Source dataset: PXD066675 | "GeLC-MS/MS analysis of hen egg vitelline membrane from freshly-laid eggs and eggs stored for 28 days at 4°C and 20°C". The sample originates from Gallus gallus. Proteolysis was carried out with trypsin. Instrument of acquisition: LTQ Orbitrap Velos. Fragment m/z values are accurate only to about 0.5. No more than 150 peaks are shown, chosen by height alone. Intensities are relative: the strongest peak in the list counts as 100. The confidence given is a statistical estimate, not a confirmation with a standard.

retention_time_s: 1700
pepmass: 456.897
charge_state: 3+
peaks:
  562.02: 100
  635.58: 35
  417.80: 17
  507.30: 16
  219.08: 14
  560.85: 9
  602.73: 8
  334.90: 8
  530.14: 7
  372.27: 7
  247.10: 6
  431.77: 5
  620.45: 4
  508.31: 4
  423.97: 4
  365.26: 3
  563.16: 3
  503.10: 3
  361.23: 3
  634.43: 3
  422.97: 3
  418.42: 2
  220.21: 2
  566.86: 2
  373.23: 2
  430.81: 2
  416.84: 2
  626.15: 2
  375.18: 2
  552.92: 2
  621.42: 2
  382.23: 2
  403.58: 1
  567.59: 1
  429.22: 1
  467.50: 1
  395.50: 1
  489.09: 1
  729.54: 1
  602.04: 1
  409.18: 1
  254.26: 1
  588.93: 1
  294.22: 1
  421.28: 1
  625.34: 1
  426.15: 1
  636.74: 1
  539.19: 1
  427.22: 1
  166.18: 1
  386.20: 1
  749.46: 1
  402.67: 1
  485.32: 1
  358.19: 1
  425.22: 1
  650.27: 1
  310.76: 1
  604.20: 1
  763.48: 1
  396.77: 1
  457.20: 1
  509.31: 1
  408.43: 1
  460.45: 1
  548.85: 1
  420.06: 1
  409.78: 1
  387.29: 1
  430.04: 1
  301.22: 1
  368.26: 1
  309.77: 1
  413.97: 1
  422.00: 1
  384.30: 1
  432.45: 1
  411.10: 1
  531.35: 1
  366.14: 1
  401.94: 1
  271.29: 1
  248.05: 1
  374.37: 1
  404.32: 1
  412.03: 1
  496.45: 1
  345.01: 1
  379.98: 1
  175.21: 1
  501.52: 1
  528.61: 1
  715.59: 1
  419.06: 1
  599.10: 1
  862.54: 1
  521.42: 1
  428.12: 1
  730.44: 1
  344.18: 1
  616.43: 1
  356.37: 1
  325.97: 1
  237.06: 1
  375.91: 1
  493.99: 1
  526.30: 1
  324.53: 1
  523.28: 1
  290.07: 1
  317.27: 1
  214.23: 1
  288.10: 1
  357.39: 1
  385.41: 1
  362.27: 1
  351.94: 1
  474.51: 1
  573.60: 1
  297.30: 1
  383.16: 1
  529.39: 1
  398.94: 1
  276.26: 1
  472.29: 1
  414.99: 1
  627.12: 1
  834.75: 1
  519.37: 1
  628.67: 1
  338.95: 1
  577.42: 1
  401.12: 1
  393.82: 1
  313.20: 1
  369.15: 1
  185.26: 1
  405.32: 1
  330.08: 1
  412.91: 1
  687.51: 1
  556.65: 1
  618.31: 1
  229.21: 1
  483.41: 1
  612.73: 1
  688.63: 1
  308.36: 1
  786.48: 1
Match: VFGRC(+57.02)ELAAAM(+15.99)K
Estimated confidence: almost certain, 99%
Calculated monoisotopic mass: 1367.6690 Da
Intensity explained: 54%
Cleavages seen: 4 of 11
Matched peaks:
a2 or y4^2 219.08
b2 247.10
y3 365.26
y3 iso1 366.14
b7-H2O^2 422.97
y11^3 423.97
b7^2 431.77
b9^2 503.10
y5 507.30
y5 iso1 508.31
y10^2 562.02
b11-H2O^2 602.73
y11^2 635.58